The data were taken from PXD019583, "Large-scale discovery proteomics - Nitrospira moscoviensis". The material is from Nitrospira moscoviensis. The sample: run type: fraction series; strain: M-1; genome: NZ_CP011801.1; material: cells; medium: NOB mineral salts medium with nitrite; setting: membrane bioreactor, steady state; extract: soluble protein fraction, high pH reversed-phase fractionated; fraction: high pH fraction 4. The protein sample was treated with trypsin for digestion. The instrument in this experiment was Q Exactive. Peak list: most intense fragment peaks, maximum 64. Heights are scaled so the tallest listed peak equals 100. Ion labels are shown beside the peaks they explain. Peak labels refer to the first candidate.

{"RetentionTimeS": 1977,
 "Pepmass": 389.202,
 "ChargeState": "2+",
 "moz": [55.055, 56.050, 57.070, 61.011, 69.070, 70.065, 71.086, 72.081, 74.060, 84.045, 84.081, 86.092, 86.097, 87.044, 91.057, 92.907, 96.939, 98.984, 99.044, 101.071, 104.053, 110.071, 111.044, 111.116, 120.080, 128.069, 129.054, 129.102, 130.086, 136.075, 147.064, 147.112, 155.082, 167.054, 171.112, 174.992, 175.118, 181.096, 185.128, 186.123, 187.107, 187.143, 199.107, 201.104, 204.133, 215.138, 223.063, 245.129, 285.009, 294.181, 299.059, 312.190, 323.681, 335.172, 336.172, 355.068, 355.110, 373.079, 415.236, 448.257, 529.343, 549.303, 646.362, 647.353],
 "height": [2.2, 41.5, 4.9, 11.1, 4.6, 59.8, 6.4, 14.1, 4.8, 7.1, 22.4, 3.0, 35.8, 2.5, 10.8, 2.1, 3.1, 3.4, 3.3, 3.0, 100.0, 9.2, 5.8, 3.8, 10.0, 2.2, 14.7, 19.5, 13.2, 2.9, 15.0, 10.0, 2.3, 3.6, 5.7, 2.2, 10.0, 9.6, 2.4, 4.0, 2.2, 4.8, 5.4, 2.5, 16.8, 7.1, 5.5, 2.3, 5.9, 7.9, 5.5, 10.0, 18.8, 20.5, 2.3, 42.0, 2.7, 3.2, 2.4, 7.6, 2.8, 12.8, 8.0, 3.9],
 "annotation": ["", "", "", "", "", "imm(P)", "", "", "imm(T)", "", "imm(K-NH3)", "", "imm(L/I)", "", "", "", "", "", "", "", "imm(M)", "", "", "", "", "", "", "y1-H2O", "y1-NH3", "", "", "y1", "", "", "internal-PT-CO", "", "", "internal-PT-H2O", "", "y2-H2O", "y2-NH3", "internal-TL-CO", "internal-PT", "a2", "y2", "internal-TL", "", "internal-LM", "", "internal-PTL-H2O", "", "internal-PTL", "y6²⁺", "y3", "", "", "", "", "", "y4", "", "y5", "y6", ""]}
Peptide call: MPTLMGK, firm
Mods: none; Calculated monoisotopic mass: 776.3925 Da; Matched intensity: 59%; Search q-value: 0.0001; Taxon: Nitrospira moscoviensis